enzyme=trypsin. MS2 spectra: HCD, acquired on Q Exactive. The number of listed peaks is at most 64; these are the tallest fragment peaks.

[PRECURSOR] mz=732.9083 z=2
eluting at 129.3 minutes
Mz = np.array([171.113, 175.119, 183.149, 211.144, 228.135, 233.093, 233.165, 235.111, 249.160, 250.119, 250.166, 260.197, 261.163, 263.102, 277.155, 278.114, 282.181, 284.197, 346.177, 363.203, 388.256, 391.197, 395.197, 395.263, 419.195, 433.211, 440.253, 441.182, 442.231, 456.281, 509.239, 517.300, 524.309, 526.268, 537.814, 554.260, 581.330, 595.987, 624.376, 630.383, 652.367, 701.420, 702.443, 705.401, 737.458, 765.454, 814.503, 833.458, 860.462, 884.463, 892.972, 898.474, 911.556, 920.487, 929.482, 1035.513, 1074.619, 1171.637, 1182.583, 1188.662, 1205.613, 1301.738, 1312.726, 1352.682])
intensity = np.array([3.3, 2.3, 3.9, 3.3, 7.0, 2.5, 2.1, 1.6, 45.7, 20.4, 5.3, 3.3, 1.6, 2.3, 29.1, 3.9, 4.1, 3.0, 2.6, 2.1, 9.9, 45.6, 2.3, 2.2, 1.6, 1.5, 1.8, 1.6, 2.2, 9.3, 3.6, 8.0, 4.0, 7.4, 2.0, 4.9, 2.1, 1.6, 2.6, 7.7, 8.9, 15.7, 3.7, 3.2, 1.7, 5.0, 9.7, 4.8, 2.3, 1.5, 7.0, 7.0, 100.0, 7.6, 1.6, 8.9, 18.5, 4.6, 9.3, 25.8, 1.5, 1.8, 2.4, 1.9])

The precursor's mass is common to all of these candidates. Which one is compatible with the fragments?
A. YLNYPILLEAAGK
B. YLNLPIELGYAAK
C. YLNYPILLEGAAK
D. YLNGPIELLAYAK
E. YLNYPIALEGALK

Best fit: E
Ion types: b and y; matched: 11 for A, 6 for B, 11 for C, 6 for D and 16 for E.

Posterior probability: 0.99
Interpreted peaks: 183.149 [int(PI-28)], 211.144 [int(PI)], 228.135 [int(LN)], 249.160 [a2], 250.119 [int(NY-28)], 260.197 [y2], 277.155 [b2], 278.114 [int(NY)], 282.181 [int(PIA)], 363.203 [a3], 388.256 [y4], 391.197 [b3], 395.263 [int(PIAL)], 456.281 [y9^2], 517.300 [y5], 524.309 [int(PIALE)], 526.268 [a4], 537.814 [y10^2], 554.260 [b4], 581.330 [int(PIALEG)], 630.383 [y6], 701.420 [y7], 814.503 [y8], 911.556 [y9], 1074.619 [y10], 1171.637 [y11-17], 1188.662 [y11], 1205.613 [b11], 1301.738 [y12]